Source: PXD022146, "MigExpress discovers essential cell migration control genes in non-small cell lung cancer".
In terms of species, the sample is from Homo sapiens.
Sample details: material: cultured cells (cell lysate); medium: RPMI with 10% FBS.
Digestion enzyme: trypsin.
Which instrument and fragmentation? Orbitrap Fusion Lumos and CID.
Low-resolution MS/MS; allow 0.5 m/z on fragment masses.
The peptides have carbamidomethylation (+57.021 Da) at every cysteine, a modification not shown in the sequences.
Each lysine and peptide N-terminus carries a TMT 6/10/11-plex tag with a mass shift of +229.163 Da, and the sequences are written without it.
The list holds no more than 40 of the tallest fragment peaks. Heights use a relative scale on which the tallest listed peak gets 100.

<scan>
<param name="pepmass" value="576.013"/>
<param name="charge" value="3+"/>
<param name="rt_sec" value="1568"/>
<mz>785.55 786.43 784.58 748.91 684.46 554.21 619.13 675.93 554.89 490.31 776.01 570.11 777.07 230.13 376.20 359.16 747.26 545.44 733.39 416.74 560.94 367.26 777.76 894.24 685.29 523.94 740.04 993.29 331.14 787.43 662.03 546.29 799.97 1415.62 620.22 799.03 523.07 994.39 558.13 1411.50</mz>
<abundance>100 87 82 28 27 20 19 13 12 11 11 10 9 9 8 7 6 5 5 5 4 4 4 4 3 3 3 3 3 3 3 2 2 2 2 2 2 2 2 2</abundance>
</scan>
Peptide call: EMEQFVKK, probability 99%
PTMs: only the fixed ones | Elemental formula: C70[13C]12H135N14[15N]3O20S | Share of listed intensity explained: 29% | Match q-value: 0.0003 | Protein: Testin (TES, Q9UGI8) | Precursor neutral mass: 1725.017 Da | Residues whose order the peaks leave open: M2-E3
Assignments: 684.46 y7²⁺ | 554.21 y5²⁺ | 619.13 b3 or y6²⁺ | 675.93 b7²⁺ | 490.31 y4²⁺ or b2 | 570.11 precursor-H2O³⁺ | 376.20 y1 | 359.16 b1 | 747.26 b4 | 545.44 y5-H2O²⁺ | 733.39 y2 | 416.74 y3²⁺ | 367.26 y2²⁺ | 894.24 b5 | 993.29 b6 | 331.14 a1 | 994.39 b6 13C